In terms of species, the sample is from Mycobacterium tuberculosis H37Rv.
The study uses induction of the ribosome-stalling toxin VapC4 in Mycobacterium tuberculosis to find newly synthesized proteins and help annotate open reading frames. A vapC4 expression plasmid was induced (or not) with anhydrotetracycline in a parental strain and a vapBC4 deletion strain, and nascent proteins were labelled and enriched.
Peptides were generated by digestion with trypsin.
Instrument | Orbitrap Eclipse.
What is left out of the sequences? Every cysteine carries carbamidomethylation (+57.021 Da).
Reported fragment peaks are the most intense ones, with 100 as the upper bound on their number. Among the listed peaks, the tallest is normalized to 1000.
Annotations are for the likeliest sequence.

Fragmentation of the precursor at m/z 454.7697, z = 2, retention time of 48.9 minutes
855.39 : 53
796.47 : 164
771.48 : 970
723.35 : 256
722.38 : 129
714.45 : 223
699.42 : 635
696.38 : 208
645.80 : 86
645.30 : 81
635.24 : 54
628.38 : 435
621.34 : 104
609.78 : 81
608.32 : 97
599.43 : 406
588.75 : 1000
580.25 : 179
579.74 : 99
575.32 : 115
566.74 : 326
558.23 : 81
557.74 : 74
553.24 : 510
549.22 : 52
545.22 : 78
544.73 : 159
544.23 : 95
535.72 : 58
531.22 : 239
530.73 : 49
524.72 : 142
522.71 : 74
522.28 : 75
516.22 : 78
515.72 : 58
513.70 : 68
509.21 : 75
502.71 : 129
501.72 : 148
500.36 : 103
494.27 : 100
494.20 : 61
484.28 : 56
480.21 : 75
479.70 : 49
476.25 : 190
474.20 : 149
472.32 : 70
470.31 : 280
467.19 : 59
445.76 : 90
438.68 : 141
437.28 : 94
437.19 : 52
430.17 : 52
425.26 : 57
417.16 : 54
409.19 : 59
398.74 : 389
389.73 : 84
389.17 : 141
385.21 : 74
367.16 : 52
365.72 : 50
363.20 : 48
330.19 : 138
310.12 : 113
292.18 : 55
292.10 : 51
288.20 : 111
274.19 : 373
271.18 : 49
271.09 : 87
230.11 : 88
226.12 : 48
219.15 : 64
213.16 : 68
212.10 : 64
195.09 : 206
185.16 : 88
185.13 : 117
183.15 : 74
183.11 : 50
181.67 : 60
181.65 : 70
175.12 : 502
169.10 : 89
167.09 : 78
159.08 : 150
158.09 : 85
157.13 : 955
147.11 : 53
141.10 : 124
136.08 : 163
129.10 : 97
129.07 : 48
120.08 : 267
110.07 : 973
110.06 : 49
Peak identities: y1 175.12, y2 288.20, y4 500.36, y5 599.43, y6 714.45, y7 771.48, b2 195.09, b3 310.12, b4 409.19, b6 621.34, y1-NH3 158.09, y2-NH3 271.18, b3-H2O 292.10, a2 167.09, p-H2O^2 445.76, GDVL internal 385.21, imm. H 110.07
What it could be:
1. HGDVLVIR, 99%
Modifications: none
Monoisotopic mass: 907.5240 Da
Bonds covered: 6 of 7
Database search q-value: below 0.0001
Measured neutral mass: 907.525 Da
Order not shown by the fragments: L5-V6
Probable co-eluting peptide: LPAGTPVVR [z=2] - y2 274.19, y4 470.31, y6 628.38, y7 699.42, y8 796.47